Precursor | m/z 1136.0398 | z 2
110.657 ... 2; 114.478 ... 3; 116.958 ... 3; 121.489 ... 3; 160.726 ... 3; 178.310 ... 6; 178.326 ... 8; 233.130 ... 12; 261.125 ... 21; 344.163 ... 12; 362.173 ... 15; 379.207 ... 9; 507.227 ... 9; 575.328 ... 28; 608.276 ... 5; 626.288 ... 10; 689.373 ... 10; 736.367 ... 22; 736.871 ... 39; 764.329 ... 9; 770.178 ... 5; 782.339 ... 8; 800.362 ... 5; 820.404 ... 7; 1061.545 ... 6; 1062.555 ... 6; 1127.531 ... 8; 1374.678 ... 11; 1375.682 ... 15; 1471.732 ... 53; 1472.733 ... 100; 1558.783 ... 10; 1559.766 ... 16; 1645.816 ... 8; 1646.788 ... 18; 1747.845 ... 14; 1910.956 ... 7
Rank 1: M(+15.99)LTYTSSPPSEQIMNPVGFR (0.99)
Mods: oxidation on M1; Theoretical neutral mass: 2270.0711 Da; Precursor error: -2.7 ppm; Share of listed intensity explained: 63%; Bonds covered: 11 of 19; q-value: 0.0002; Peptide ends: one end was not made by the enzyme
Interpreted peaks:
1471.732  y13
736.871  y13^2+i
575.328  y5
736.367  y13^2
261.125  b2
1375.682  y12+i
362.173  b3
344.163  b3-H2O
233.130  a2
1374.678  y12
689.373  y6
1558.783  y14
626.288  b5
507.227  b4-H2O
379.207  y3
1127.531  p-NH3^2
1645.816  y15
782.339  b7-H2O
820.404  y7
1062.555  y9+i
1061.545  y9
608.276  b5-H2O
800.362  b7

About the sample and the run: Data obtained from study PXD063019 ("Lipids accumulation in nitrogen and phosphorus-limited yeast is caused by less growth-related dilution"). Species in the dataset: Yarrowia lipolytica and Rhodotorula toruloides. The sample: strain: IFO0880; material: cells; method: label-free data-dependent acquisition, Orbitrap Fusion Lumos. Proteins were digested with trypsin. Peptide fragmentation: HCD.